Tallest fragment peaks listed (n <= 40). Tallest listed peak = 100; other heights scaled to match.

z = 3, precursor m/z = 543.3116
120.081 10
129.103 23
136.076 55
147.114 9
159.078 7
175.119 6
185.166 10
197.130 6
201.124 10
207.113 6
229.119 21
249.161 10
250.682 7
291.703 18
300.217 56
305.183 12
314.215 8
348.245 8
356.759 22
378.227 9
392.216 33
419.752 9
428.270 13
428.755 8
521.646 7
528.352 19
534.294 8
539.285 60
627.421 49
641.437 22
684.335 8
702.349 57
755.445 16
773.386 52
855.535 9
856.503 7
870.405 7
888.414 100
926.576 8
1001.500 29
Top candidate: KKTGLVLDAYFSGTK
Probability correct: 0.99
Competing matches: none close
Elemental formula: C75H122N18O22
Explained intensity: 72%
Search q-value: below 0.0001
Protein: Glycerol kinase (glpK, Q726H4)
Position in protein: 125-139
Protein's organism: Nitratidesulfovibrio vulgaris
Order not shown by the fragments: T3-L5, G13-T14
Fragment annotation: immonium F at 120.081, b(2)²⁺ at 129.103, immonium Y at 136.076, y(1) at 147.114, TG internal at 159.078, LD-CO internal at 201.124, LD internal at 229.119, y(3) at 305.183, b(6)²⁺ at 314.215, y(4) at 392.216, b(8)²⁺ at 428.270, b(5) at 528.352, y(5) at 539.285, b(6) at 627.421, y(6)-H2O at 684.335, y(6) at 702.349, y(7) at 773.386, b(8) at 855.535, y(8)-H2O at 870.405, y(8) at 888.414, b(9) at 926.576, y(9) at 1001.500

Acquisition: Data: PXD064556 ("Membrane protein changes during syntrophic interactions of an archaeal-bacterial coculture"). Species in the dataset: Nitratidesulfovibrio vulgaris str. Hildenborough and Methanococcus maripaludis S2. Digestion: trypsin. Setup: Orbitrap Exploris 480, HCD.